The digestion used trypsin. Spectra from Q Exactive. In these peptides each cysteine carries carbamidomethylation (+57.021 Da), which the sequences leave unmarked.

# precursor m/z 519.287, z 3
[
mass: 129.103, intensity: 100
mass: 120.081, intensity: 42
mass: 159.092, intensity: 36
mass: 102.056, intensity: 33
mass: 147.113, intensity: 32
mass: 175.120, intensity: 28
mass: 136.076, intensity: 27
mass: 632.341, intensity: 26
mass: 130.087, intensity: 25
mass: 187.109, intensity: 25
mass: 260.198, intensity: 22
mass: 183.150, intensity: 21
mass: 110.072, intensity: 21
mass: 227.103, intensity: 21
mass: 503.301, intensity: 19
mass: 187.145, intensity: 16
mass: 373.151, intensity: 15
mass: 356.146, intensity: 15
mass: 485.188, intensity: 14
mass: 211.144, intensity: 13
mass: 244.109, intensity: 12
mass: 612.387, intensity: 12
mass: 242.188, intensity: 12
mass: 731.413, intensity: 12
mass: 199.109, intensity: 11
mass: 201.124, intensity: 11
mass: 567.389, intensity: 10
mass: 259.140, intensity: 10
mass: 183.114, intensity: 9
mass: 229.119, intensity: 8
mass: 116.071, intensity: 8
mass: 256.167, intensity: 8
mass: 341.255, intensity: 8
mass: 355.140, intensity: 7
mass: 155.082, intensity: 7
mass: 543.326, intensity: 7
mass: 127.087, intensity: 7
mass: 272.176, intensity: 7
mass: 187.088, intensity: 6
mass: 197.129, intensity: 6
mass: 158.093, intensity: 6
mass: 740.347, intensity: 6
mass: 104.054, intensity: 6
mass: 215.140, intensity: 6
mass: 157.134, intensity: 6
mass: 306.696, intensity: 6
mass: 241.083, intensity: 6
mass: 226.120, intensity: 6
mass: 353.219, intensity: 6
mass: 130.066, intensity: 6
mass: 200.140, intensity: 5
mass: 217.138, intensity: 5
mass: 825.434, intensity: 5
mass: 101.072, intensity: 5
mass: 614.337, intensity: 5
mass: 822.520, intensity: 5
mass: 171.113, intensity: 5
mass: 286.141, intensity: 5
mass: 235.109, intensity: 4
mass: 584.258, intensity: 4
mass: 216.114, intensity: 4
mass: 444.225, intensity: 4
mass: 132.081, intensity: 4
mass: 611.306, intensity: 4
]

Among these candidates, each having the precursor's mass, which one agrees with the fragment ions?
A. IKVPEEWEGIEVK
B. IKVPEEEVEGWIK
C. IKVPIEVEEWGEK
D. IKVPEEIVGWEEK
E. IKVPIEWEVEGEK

The peptide is IKVPEEEVEGWIK (B). For the b and y ions, the match counts are 3 for A, 8 for B, 3 for C, 3 for D and 3 for E.

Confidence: highly likely
Assigned peaks:
y1 147.113
y2 260.198
y4 503.301
y5 632.341
y6 731.413
b2 242.188
b3 341.255
b7 825.434
y1-H2O 129.103
y1-NH3 130.087
y5-H2O 614.337
b4-NH3 2+ 211.144
int. VEG 286.141
int. EGW-H2O 355.140
int. PEE 356.146
int. EGW 373.151
int. PEEE 485.188
int. PEEEV 584.258
immonium E 102.056
immonium W 159.092